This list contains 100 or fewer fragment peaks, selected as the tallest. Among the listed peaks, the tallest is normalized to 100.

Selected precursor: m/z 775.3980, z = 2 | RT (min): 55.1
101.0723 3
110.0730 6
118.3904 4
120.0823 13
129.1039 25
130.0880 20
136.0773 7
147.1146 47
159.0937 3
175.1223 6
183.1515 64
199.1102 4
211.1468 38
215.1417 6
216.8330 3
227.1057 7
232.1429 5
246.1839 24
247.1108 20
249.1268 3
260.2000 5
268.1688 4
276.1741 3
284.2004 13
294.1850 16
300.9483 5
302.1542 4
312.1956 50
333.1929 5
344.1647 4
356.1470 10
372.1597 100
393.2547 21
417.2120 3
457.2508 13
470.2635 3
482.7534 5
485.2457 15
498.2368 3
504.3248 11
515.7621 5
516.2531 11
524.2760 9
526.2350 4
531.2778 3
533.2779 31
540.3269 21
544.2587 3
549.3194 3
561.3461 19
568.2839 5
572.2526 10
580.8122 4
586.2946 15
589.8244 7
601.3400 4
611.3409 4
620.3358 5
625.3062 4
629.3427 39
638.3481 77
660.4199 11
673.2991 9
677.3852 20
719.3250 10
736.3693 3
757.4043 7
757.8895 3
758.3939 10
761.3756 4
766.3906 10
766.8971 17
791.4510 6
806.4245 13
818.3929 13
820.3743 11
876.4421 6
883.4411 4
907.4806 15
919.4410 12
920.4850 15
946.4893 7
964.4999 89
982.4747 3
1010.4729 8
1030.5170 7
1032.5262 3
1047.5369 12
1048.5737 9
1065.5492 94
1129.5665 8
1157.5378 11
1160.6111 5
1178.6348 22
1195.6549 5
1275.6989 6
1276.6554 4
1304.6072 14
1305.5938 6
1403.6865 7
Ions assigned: y1 +K at 147.1146 | y2 +V at 246.1839 | y3 +F at 393.2547 | y4 +F at 540.3269 | y5 +H at 677.3852 | y6 +E at 806.4245 | y7 +T at 907.4806 | y8 +G at 964.4999 | y8^2 at 482.7534 | y9 +T at 1065.5492 | y9^2 at 533.2779 | y10 +L at 1178.6348 | y10^2 at 589.8244 | y11 +P at 1275.6989 | y11^2 at 638.3481 | b3 +(-17.03)-QYP at 372.1597 | b4 +L at 485.2457 | b5 +T at 586.2946 | b9 at 1010.4729 | b10 +F at 1157.5378 | b11 +F at 1304.6072 | b12 +V at 1403.6865 | y1-18 at 129.1039 | y1-17 at 130.0880 | y8-18 at 946.4893 | y9-18 at 1047.5369 | y9-18^2 at 524.2760 | y10-18^2 at 580.8122 | y11-18^2 at 629.3427 | b5-18 at 568.2839 | b6-18 at 625.3062 | a2 at 247.1108 | a3 at 344.1647 | a4 at 457.2508 | a9 at 982.4747 | prec-18^2 at 766.3906 | int(PL-28) at 183.1515 | int(PL) at 211.1468 | int(LT) at 215.1417 | int(PLT-18) at 294.1850 | int(PLT) at 312.1956 | int(PLTGT) at 470.2635 | int(HFFV) at 531.2778 | Imm-Q at 101.0723 | Imm-H at 110.0730 | Imm-F at 120.0823 | Imm-Y at 136.0773 | prec-18^2 isotope at 766.8971
Putative peptide: (-17.03)-QYPLTGTEHFFVK (99%)
Mods: cyclisation to pyroglutamate on the N-terminus | Molecular formula: C75H104N16O20 | Precursor error: +13.0 ppm | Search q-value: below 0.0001 | Source protein: GNAT family N-acetyltransferase (KIJ07_04635, A0ABS7V443) | Protein positions: 123-135 | Species: Leuconostoc gelidum | Precursor neutral mass: 1548.781 Da | Residues whose order the peaks leave open: Q1-Y2

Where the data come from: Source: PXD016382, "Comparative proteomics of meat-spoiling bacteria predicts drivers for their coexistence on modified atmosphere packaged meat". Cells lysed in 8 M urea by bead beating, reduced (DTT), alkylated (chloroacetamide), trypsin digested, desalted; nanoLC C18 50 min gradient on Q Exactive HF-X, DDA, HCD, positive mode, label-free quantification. Conditions of this sample: material: bacterial cells; medium: meat simulation medium; time: exponential growth phase. The digest was prepared with trypsin. Fragmentation was carried out by HCD, with Q Exactive HF-X as the instrument.